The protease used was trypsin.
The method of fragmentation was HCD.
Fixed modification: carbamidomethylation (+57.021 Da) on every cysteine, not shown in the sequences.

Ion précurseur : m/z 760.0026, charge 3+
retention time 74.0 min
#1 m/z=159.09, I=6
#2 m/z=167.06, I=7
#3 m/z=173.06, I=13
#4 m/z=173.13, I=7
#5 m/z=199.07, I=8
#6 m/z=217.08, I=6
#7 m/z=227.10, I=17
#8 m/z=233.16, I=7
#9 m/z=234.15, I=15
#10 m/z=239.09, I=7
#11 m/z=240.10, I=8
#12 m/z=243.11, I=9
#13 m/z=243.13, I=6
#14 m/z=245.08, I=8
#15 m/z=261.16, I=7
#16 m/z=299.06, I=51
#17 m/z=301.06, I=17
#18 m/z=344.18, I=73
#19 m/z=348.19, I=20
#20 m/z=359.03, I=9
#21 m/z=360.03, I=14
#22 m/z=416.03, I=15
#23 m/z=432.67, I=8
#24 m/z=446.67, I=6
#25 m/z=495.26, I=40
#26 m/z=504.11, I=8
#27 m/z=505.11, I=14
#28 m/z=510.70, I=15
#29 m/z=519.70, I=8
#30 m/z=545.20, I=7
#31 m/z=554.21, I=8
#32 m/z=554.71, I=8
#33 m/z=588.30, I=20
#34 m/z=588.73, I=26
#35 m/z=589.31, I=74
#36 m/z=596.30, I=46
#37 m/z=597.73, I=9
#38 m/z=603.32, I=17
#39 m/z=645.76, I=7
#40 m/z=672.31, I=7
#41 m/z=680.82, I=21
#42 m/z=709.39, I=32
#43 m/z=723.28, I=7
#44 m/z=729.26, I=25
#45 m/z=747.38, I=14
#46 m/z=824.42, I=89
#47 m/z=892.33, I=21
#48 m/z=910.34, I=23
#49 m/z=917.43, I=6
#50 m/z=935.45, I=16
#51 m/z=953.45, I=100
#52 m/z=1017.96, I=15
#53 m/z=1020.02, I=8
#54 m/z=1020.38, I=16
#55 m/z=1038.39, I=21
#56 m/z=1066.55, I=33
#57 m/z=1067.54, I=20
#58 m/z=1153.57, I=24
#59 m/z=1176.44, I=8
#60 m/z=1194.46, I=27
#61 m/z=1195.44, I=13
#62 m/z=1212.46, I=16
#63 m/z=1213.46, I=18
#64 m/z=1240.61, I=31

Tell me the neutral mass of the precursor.
2276.986 Da; that is (m/z − 1.00728) times 3.

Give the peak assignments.
234.15,y2 +SK
348.19,y3 +N
495.26,y4 +F
596.30,y5 +T
709.39,y6 +L
824.42,y7 +D
953.45,y8 +E
1066.55,y9 +L
1153.57,y10 +S
1240.61,y11 +S
245.08,b2 +ED
910.34,b7
1038.39,b8 +Q
519.70,b8^2
1212.46,b10 +SS
935.45,y8-H2O
729.26,b6-H2O
892.33,b7-H2O
446.67,b7-H2O^2
1020.38,b8-H2O
510.70,b8-H2O^2
554.21,b9-H2O^2
1194.46,b10-H2O
1195.44,b10-NH3
597.73,b10-H2O^2
217.08,a2
243.13,internal-LE
554.71,b9-H2O^2 M+1
1213.46,b10 M+1

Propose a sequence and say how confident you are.
EDACRDYQSSLEDLTFNSK (secure)